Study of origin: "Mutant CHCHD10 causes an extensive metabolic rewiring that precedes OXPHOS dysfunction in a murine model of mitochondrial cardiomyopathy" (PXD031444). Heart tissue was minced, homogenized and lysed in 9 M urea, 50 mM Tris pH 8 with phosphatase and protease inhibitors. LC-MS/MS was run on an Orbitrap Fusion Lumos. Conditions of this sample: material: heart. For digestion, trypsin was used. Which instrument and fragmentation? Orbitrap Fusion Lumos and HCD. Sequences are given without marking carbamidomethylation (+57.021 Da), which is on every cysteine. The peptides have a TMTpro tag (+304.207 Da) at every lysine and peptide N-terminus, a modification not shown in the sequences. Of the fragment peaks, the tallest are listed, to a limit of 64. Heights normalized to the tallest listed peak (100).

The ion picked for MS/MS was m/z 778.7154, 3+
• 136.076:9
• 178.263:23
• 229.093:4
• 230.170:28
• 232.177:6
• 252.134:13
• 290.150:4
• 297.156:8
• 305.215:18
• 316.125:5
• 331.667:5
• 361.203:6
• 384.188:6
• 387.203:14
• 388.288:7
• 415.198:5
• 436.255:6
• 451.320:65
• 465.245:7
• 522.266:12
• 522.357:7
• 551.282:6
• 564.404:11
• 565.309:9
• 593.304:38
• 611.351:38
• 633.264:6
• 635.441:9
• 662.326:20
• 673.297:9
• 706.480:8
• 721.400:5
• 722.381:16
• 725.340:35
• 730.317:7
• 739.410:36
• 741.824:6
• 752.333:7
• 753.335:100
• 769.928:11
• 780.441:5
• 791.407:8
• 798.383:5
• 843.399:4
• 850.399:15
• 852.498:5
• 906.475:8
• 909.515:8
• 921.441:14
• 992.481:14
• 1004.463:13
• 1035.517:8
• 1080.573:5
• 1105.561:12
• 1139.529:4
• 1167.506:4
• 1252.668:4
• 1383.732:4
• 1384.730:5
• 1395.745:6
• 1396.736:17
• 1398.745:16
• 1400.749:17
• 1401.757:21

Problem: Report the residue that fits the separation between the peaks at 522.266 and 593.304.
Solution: The peaks are 71.038 apart, matching alanine (A) with residue mass 71.037.

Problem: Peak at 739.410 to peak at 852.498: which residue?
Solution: The residue mass of leucine or isoleucine (L/I) is 113.084, which matches the gap of 113.088.

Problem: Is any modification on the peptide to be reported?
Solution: The answer is no.

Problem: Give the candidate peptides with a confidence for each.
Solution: CGACPPGYSGNGIQCK
ID confidence: 0.99

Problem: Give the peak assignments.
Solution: 136.08 [Imm-Y]; 229.09 [GNG internal]; 252.13 [PPG internal]; 305.22 [intact tag]; 316.13 [SGNG internal]; 415.20 [PPGY internal]; 451.32 [y1]; 465.25 [b1]; 522.27 [b2]; 565.31 [a3]; 593.30 [b3]; 611.35 [y2]; 721.40 [y3-H2O]; 722.38 [y3-NH3]; 725.34 [a4]; 739.41 [y3]; 753.34 [b4]; 791.41 [y12²⁺]; 852.50 [y4]; 909.52 [y5]; 1004.46 [b7]; 1080.57 [y7]

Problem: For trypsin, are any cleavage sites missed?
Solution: Missed sites: 0.

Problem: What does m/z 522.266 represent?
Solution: m/z 522.266: b2, the first 2 residues (CG), charge 1+.

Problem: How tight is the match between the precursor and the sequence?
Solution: Against the calculated m/z of 778.7143, the error is +1.4 ppm.